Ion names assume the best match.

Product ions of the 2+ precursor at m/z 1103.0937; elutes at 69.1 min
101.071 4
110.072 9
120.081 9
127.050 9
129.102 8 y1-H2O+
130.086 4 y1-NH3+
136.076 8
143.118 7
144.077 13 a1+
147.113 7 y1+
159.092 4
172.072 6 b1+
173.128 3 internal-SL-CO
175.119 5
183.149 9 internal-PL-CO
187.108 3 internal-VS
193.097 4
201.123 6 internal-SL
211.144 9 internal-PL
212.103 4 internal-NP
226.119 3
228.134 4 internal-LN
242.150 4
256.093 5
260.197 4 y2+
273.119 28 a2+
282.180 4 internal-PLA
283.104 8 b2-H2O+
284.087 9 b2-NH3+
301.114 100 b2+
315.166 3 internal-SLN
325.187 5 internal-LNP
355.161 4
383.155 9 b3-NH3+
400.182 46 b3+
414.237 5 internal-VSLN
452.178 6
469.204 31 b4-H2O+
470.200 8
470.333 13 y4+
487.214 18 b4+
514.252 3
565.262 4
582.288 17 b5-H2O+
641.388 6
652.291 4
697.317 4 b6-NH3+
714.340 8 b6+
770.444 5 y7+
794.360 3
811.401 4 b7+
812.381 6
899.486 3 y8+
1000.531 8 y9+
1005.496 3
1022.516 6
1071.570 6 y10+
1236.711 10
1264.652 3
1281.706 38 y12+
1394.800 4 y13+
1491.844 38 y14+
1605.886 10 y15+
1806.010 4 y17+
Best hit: [Carbamidomethyl]-NEVSLNPLPLATEEGNPLLK (80%) / NE[Carbamidomethyl]VSLNPLPLATEEGNPLLK (5%) / other (15%)
Localization is not certain.
Species: Mus musculus
Observed mass: 2204.173 Da

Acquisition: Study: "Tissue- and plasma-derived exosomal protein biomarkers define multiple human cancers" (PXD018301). The study's record names Homo sapiens and Mus musculus. Sample details: strain: 4T1 (breast cancer cell line); material: exosomes from cell culture supernatant; extract: sequential ultracentrifugation, tryptic digest. Digestion: trypsin. Note that fragmentation was by HCD.